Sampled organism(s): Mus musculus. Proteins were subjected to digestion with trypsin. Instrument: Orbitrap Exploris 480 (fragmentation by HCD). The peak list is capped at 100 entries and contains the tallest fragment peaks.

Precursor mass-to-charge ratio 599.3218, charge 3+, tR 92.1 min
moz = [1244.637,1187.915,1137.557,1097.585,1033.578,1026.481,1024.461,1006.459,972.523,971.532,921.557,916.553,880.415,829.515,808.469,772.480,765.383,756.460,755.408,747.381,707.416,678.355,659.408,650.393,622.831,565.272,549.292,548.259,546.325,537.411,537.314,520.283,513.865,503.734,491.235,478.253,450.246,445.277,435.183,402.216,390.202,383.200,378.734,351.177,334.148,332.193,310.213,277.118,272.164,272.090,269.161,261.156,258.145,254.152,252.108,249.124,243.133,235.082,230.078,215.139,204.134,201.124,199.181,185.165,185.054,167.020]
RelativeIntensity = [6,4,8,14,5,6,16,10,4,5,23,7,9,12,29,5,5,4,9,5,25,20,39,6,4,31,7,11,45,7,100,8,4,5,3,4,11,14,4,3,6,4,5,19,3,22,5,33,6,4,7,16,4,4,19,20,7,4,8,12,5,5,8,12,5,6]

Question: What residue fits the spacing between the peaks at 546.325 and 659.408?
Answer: Gap of 113.083 observed, consistent with residue mass 113.084 for leucine or isoleucine (L/I).

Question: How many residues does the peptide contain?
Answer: The peptide has 18 residues.

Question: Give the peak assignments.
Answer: y_6 (546.33), y_7 (659.41), b_5 (565.27), y_4 (332.19), b_6 (678.36), b_2 (252.11), b_3 (351.18), y_3 (261.16), b_10 (1024.46), y_5 (445.28), internal IT (215.14), y_9 (829.52), b_4 (450.25), b_10-H2O (1006.46), b_8 (880.42), b_11 (1137.56), y_10 (916.55), b_7 (765.38), internal IS (201.12), b_7-H2O (747.38), b_10-H2O^2+ (503.73), y_2 (204.13), internal SGL (258.15), b_7^2+ (383.20), b_2-NH3 (235.08), b_3-NH3 (334.15)

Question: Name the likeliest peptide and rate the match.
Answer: NHVVDISDSGLITIAGGK
Match probability: 99%

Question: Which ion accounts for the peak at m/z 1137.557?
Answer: m/z 1137.557 is assigned as b_11, that is, the first 11 residues (NHVVDISDSGL), charge 1+.

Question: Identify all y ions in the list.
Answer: y2, y3, y4, y5, y6, y7, y9 and y10.